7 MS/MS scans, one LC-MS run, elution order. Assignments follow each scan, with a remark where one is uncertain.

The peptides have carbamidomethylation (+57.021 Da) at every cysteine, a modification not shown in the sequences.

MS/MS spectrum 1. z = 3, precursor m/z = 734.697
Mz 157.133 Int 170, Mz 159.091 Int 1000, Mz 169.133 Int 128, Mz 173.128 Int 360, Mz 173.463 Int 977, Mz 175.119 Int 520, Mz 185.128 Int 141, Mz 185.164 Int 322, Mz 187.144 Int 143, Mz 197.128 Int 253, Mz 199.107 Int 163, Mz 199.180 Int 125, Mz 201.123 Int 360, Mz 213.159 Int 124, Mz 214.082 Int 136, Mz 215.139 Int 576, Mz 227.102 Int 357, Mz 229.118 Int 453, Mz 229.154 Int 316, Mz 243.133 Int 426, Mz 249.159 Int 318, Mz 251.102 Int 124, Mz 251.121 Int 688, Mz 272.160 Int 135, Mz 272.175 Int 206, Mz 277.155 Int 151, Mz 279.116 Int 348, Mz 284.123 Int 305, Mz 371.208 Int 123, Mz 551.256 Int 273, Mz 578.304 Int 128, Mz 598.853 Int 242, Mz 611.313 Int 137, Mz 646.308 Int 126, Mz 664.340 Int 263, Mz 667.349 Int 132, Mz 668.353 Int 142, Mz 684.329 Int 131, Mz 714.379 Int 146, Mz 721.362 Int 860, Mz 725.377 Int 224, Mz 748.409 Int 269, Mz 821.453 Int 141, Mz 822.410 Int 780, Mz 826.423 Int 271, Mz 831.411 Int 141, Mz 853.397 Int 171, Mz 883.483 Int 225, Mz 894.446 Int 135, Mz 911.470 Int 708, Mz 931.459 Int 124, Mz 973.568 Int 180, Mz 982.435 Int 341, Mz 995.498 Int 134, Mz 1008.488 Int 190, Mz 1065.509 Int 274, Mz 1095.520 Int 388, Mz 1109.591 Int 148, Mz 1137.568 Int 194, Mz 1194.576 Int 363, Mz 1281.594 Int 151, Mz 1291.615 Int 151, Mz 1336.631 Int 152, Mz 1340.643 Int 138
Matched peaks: 175.12 is y1 +R, 551.26 is y4 +NFD, 664.34 is y5 +L, 721.36 is y6 +G, 822.41 is y7 +T, 1008.49 is y8 +W, 1065.51 is y9 +G, 1291.62 is y11 +PE, 646.31 is y11^2, 748.41 is b8, 911.47 is b9 +Y, 1137.57 is b11 +PE, 894.45 is b9-NH3, 883.48 is a9, 272.16 is internal-TGL, 284.12 is internal-PEG, 159.09 is imm(W)
Peptide: GIGNIHGVYPEGWTGLNFDR
How sure: strong, 90%
Runners-up: none in contention
Order not shown by the fragments: G1-V8, P10-E11, N17-D19

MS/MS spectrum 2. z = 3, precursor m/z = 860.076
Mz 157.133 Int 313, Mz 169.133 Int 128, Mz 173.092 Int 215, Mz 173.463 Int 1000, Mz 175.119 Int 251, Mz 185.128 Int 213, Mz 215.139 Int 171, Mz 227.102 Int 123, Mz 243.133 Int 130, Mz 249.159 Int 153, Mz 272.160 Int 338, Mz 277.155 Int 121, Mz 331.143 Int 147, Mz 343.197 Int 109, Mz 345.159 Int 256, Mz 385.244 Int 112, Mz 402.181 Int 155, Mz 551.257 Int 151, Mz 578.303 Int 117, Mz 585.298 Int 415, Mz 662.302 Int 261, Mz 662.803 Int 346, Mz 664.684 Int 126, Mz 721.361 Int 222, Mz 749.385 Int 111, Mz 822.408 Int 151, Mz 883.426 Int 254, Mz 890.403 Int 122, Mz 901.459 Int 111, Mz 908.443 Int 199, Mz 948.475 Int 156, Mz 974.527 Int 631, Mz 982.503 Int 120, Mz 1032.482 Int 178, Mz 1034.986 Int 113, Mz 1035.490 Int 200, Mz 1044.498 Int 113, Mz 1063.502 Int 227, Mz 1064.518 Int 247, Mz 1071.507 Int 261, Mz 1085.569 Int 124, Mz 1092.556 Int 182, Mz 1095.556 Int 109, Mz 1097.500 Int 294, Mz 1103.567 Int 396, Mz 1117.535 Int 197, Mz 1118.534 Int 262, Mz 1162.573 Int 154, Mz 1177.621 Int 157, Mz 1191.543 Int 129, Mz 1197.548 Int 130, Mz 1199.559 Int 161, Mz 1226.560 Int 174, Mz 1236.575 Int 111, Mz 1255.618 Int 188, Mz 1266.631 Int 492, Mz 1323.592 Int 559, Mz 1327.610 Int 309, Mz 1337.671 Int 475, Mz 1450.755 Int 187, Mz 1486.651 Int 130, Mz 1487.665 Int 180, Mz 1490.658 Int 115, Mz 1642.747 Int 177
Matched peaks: 175.12 is y1 +R, 551.26 is y4 +NFD, 721.36 is y6 +GL, 822.41 is y7 +T, 1097.50 is y9 +GW[+31.9898], 1323.59 is y11 +PE, 662.30 is y11^2, 1486.65 is y12 +Y, 1642.75 is y14 +GV, 890.40 is y15^2 +H, 1032.48 is y18^2 +GNI, 1117.54 is y20^2 +GI, 1197.55 is y21^2 +C, 185.13 is b2 +LA, 345.16 is b3 +C, 402.18 is b4 +G, 1092.56 is b11, 1255.62 is b12 +Y, 1071.51 is b20^2, 157.13 is a2, 272.16 is internal-TGL, 331.14 is internal-CGI, 662.80 is y11^2 M+1, 1487.67 is y12 M+1
Peptide: LACGIGNIHGVYPEGW[+31.9898]TGLNFDR
How sure: strong, 90%
Runners-up: none in contention
Order not shown by the fragments: L1-A2, G6-I8, G10-V11, P13-E14, G15-W16, G18-L19, F21-D22

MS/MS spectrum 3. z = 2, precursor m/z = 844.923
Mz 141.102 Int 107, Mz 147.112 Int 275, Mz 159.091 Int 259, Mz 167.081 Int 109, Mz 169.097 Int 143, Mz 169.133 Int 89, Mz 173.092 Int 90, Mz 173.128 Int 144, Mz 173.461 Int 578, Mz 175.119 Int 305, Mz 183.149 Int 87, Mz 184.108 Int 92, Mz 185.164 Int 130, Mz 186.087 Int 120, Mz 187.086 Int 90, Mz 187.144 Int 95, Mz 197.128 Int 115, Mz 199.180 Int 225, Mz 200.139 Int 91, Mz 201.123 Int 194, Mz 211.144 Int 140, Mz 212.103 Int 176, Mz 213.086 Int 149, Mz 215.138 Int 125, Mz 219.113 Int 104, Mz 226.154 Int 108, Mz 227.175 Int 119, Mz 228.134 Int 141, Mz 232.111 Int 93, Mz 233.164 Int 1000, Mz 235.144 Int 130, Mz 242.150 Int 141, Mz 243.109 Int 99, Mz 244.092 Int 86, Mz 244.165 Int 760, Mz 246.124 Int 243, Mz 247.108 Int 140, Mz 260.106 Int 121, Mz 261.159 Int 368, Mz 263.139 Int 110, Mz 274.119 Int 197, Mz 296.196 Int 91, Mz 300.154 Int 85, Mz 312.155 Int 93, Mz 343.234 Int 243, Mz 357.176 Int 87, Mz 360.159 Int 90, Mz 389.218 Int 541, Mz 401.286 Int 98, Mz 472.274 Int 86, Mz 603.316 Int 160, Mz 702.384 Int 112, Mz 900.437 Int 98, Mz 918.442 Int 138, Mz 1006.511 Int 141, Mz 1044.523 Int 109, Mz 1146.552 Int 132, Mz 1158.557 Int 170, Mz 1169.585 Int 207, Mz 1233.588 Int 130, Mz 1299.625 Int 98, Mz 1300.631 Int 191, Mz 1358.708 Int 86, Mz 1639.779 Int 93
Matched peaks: 147.11 is y1 +K, 244.17 is y2 +P, 343.23 is y3 +V, 472.27 is y4 +E, 603.32 is y5 +M, 702.38 is y6 +V, 261.16 is b2 +FI, 389.22 is b3 +Q, 226.15 is y2-H2O, 233.16 is a2, 360.16 is internal-VME
Peptide: FIQM[+15.9949]FSDVVMEVPK picked at isotope +3
How sure: very strong, 99%
Runners-up: none in contention
Order not shown by the fragments: F1-I2, M4-V8

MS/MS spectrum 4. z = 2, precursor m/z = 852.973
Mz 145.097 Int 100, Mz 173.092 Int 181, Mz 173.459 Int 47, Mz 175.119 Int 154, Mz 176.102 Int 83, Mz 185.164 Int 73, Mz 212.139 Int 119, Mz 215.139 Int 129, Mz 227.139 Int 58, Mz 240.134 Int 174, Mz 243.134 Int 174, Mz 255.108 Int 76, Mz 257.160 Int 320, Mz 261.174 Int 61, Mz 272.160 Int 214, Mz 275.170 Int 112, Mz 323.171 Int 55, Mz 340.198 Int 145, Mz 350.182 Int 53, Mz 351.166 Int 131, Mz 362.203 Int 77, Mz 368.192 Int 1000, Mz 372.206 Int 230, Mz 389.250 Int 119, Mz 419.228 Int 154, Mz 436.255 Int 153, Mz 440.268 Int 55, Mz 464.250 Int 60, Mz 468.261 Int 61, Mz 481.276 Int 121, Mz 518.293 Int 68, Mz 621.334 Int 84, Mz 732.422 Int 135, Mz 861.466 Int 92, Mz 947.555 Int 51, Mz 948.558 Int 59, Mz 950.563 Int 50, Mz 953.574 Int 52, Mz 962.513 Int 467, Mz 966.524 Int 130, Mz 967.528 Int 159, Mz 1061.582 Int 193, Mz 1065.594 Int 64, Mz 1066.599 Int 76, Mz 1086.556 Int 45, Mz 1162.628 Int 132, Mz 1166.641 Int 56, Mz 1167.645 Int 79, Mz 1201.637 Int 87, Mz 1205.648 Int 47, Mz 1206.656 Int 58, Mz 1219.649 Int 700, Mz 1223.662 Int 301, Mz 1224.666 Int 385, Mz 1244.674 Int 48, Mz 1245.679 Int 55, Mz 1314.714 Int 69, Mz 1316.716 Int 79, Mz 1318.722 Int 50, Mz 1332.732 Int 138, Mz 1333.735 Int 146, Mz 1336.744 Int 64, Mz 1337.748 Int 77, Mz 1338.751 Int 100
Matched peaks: 175.12 is y1 +R, 389.25 is y3 +TI, 518.29 is y4 +E, 732.42 is y6 +TL, 861.47 is y7 +E, 962.51 is y8 +T
Peptide: LN[+0.9840]QIGTITETLETIR picked at isotope +2
How sure: very weak, 35%
Runners-up: LNQIGTITETLETIR picked at isotope +3, very weak, 30%
The 1 Da shift has two readings: isotope or deamidation.

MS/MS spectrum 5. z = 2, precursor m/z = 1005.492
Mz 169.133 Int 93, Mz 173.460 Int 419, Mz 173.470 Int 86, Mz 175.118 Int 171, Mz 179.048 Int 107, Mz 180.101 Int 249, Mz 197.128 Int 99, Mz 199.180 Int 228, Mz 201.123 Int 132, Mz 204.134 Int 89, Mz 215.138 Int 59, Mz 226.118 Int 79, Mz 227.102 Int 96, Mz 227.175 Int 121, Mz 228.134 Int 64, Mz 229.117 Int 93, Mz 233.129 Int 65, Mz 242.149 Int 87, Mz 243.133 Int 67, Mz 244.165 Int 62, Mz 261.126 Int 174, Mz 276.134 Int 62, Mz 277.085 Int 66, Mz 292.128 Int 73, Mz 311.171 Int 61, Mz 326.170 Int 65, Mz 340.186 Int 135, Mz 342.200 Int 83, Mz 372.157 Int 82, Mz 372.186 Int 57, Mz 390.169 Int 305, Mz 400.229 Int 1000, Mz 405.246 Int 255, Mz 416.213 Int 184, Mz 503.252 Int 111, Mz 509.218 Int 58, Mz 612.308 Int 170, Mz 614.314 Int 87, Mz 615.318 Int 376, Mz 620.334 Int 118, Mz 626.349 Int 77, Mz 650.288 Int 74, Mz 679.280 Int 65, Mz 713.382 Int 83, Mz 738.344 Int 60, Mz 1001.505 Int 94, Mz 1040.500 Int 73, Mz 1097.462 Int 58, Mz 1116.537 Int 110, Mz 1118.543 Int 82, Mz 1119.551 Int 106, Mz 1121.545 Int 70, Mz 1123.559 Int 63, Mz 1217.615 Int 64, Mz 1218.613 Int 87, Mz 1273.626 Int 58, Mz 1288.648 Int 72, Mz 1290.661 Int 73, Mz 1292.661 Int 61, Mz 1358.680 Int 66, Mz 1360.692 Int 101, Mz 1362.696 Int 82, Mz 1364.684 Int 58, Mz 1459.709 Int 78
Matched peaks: 244.17 is y2 +PK, 1116.54 is y9, 261.13 is b2 +M[+15.9949]L, 390.17 is b3 +E, 650.29 is b5 +PY, 197.13 is b2-CH4SO, 326.17 is b3-CH4SO, 372.16 is b3-H2O, 233.13 is a2
Peptide: M[+15.9949]LEPYAAVPDWQQFAPK picked at isotope +3
How sure: very weak, 25%
Runners-up: EITNCVRQAMRSGSLER picked at isotope +3, very weak, 10%
Another sequence also explains some of the peaks.

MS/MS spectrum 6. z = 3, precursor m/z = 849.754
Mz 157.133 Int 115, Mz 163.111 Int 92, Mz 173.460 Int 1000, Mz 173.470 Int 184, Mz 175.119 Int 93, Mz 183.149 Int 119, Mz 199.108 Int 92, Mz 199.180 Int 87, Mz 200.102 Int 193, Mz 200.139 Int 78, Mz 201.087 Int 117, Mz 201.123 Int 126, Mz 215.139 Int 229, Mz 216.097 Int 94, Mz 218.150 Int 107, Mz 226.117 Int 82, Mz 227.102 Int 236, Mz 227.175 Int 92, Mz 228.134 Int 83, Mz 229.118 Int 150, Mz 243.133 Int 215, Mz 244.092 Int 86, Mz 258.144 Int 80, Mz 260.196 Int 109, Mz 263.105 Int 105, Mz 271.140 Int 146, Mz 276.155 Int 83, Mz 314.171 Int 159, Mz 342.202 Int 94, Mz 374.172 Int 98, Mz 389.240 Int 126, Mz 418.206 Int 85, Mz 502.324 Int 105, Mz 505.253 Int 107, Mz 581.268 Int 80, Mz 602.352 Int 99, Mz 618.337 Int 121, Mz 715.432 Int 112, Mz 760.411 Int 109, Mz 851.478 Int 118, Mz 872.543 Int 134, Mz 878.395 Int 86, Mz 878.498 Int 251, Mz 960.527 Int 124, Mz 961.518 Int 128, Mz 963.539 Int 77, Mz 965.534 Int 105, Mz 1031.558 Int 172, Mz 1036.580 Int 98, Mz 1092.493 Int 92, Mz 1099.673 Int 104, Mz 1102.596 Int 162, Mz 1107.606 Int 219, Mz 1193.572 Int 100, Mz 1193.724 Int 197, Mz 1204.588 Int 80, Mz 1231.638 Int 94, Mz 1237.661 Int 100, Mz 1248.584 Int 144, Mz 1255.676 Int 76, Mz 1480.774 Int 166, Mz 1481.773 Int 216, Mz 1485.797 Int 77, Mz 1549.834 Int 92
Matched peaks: 260.20 is y2 +IK, 602.35 is y5 +DQV, 715.43 is y6 +I, 878.50 is y7 +Y, 1107.61 is y9 +TQ, 1480.77 is y12 +PEF, 200.10 is b2 +AQ, 271.14 is b3 +A, 418.21 is b4 +F, 581.27 is b5 +Y, 1237.66 is y10-NH3, 1481.77 is y12 M+1
Peptide: AQAFYEDLQPEFTQYIDQVIK picked at isotope +1
How sure: very strong, 99%
Runners-up: none in contention
Order not shown by the fragments: A1-Q2, E6-Q9, P10-F12, T13-Q14, D17-V19, I20-K21

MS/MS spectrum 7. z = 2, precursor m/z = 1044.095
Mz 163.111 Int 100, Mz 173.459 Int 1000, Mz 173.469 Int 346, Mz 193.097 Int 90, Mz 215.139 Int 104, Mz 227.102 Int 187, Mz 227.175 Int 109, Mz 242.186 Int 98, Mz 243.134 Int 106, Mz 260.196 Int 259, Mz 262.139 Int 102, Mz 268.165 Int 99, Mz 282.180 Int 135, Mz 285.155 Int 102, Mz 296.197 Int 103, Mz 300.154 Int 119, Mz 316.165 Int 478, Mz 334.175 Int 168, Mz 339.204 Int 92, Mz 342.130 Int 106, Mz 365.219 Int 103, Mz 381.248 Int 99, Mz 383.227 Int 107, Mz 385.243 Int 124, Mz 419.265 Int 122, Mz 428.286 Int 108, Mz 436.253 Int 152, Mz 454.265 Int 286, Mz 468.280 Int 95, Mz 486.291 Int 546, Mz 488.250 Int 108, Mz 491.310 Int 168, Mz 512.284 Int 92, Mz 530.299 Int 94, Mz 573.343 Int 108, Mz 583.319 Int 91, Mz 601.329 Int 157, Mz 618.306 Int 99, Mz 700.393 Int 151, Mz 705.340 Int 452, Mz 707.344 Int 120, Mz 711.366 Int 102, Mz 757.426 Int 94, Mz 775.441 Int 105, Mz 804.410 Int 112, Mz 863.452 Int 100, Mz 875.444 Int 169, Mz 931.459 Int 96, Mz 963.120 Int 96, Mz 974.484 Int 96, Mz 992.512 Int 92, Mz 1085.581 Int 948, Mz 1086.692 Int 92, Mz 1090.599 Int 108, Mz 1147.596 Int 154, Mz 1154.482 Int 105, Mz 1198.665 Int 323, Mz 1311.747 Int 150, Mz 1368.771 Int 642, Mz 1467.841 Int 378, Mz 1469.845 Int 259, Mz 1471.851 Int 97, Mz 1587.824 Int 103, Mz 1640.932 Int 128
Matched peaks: 262.14 is y2 +DK, 618.31 is y6, 705.34 is y7 +S, 804.41 is y8 +V, 875.44 is y9 +A, 1085.58 is y11 +PI, 1198.67 is y12 +L, 1311.75 is y13 +L, 1368.77 is y14 +G, 1467.84 is y15 +V, 334.18 is b3 +FSV, 316.17 is b3-H2O, 530.30 is b5-H2O, 601.33 is b6-H2O, 757.43 is b8-H2O, 282.18 is internal-PIA, 300.15 is internal-ADI, 381.25 is internal-GLLP, 385.24 is internal-VLTA, 468.28 is internal-PIAVS
Peptide: FSVLTAVGLLPIAVSGADIDK picked at isotope +1
How sure: very strong, 99%
Runners-up: none in contention
Order not shown by the fragments: F1-V3, L4-A6, P11-I12, G16-I19, D20-K21

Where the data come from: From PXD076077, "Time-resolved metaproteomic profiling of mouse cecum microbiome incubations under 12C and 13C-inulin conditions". Peptides were produced with trypsin as the protease. How were the spectra acquired? On Orbitrap Fusion, using HCD.